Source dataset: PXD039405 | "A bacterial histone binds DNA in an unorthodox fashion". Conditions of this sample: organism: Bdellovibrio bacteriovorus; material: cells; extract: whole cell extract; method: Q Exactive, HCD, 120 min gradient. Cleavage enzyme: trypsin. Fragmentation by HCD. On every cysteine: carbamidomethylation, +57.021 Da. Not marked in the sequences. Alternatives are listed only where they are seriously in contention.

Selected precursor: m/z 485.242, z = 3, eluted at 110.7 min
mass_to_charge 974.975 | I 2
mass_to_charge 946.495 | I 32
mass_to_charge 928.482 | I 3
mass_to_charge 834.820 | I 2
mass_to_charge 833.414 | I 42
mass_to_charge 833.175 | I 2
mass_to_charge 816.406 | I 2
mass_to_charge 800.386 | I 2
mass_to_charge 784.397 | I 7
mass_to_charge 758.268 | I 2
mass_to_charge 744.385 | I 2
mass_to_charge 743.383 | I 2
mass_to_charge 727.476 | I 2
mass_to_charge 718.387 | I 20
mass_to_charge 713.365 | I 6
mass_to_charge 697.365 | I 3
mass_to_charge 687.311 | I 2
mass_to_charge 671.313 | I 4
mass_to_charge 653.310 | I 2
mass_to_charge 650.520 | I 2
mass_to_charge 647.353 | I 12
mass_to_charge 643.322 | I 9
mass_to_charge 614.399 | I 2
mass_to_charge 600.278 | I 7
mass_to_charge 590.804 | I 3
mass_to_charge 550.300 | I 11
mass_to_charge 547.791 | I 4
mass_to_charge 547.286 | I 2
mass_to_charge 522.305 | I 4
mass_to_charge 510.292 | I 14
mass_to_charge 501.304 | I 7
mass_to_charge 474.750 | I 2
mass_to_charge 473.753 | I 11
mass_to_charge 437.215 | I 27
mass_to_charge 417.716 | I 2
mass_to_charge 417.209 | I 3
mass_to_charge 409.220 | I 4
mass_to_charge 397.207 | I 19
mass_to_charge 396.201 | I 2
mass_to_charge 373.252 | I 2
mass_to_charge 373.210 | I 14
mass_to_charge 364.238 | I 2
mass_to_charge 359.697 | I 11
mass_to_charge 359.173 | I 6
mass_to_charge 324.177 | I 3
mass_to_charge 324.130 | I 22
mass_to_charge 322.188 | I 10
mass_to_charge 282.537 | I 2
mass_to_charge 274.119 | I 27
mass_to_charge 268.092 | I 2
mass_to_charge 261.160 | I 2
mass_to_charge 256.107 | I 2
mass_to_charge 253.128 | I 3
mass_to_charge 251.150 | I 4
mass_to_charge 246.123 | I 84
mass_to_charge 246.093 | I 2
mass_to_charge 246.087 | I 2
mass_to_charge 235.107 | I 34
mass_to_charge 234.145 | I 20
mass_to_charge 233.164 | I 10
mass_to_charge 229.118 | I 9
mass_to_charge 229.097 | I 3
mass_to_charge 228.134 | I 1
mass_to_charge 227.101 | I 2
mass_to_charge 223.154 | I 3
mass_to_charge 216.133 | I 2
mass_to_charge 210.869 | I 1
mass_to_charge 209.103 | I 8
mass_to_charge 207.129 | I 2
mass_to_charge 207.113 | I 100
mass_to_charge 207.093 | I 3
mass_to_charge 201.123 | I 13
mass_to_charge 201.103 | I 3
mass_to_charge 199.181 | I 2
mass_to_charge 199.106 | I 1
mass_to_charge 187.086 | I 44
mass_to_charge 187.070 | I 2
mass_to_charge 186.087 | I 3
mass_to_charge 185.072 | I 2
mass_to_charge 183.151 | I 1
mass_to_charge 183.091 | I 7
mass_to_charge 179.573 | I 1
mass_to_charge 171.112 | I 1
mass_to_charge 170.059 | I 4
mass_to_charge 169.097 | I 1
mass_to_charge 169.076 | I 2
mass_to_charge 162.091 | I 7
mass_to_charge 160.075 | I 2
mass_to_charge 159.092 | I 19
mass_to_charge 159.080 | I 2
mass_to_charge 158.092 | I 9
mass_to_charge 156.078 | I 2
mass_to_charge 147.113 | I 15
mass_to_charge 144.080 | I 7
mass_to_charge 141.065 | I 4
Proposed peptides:
1. SWSFLDAHIYSK (99%)
Modifications: none | Share of listed intensity explained: 70%
Matched peaks: 147.11 (y(1)+), 159.09 (immonium W), 187.07 (internal DA), 199.11 (y(3)++), 201.12 (internal LD-CO), 207.11 (internal SF-CO), 209.10 (internal AH), 216.13 (y(2)-H2O+), 223.15 (internal HI-CO), 229.12 (internal LD), 233.16 (internal FL-CO), 234.15 (y(2)+), 235.11 (internal SF), 246.12 (a(2)+), 251.15 (internal HI), 256.11 (b(2)-H2O+), 261.16 (internal FL), 274.12 (b(2)+), 322.19 (internal AHI), 324.13 (internal DAH), 324.18 (y(5)++), 359.70 (y(6)++), 397.21 (y(3)+), 417.21 (y(7)++), 437.22 (internal LDAH), 473.75 (y(8)++), 510.29 (y(4)+), 547.29 (y(9)++), 590.80 (y(10)++), 647.35 (y(5)+), 718.39 (y(6)+), 833.41 (y(7)+), 928.48 (y(8)-H2O+), 946.50 (y(8)+)